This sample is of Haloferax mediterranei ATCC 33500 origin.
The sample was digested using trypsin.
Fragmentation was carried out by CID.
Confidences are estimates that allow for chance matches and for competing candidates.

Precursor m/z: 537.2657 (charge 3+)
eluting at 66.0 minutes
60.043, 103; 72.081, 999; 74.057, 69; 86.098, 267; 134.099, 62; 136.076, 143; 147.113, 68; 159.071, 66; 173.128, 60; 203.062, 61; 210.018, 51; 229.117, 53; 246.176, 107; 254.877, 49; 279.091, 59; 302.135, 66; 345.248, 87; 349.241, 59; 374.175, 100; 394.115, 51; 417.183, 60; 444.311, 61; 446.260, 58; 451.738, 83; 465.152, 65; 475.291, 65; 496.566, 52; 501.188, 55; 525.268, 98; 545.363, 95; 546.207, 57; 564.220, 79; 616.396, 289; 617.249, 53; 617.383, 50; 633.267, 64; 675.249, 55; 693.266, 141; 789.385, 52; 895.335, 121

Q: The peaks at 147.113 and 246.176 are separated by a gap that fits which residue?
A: A residue mass of 99.068, that of valine (V), matches the observed gap of 99.063.

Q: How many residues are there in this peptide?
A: 15 residues in total.

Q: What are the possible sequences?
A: ADYDVESDVATVVVK
Estimated confidence: 90%

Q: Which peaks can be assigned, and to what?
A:
  60.043 Imm-S
  72.081 Imm-V
  136.076 Imm-Y
  147.113 y1
  173.128 y3^2
  229.117 internal VE
  246.176 y2
  302.135 internal SDV
  345.248 y3
  444.311 y4
  465.152 b4
  545.363 y5
  546.207 b5-H2O
  564.220 b5
  616.396 y6
  675.249 b6-H2O
  693.266 b6
  895.335 b8

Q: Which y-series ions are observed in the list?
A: y1, y2, y3, y4, y5 and y6.

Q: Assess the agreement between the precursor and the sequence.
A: The error is -8.1 ppm, given a calculated m/z of 537.2700.

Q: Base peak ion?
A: For m/z 72.081, the assignment is Imm-V: the immonium ion of valine.

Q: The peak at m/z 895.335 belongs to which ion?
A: The ion b8 gives the peak at m/z 895.335; it corresponds to the first 8 residues (ADYDVESD), charge 1+.